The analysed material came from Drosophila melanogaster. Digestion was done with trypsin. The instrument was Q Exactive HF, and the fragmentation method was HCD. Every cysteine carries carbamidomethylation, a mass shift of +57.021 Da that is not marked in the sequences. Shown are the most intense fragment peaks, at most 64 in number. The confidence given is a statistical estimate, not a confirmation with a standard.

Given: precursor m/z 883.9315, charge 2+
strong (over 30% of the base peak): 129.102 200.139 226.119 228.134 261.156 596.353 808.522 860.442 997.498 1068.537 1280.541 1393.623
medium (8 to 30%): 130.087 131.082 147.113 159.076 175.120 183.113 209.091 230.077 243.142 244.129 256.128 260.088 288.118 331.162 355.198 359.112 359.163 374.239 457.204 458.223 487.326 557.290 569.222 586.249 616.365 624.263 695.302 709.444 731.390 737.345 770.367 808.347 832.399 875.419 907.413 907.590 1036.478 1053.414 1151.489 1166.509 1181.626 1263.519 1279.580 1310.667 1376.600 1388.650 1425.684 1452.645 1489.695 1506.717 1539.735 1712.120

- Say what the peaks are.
  y1-H2O+ at 129.102; y1-NH3+ at 130.087; y1+ at 147.113; a2+ at 200.139; b2+ at 228.134; int. ND at 230.077; y2-NH3+ at 244.129; y2+ at 261.156; y3+ at 374.239; b4+ at 457.204; y4+ at 487.326; b5-NH3+ at 569.222; b5+ at 586.249; y5+ at 616.365; y6+ at 731.390; b7+ at 770.367; y7+ at 860.442; parent-NH3++ at 875.419; b8+ at 907.413; y8+ at 997.498; b9+ at 1036.478; y9+ at 1068.537; b10+ at 1151.489; y10+ at 1181.626; b11-NH3+ at 1263.519; b11+ at 1280.541; y11+ at 1310.667; b12-NH3+ at 1376.600; b12+ at 1393.623; y12+ at 1425.684; b13-NH3+ at 1489.695; b13+ at 1506.717; y13+ at 1539.735

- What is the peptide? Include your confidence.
  NLNDEIAHQ[Deamidated]DELINK
Confidence in the match: almost certain
Alternatives: none